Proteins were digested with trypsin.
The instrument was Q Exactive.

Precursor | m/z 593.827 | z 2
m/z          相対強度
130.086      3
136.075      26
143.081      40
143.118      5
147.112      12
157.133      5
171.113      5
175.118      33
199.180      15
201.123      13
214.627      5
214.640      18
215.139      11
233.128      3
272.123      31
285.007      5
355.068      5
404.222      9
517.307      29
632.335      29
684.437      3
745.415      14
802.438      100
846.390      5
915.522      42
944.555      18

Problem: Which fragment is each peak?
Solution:
mz,ion
143.081,b2
143.118,internal LG-CO
171.113,internal LG
175.118,y1
201.123,internal IS
272.123,b3
404.222,y4
517.307,y5
632.335,y6
745.415,y7
802.438,y8
915.522,y9

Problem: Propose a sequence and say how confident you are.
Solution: AAELGLDISAAR
P(correct): 0.99

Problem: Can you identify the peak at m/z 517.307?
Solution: Peak at m/z 517.307, assigned y5: the last 5 residues (ISAAR), charge 1+.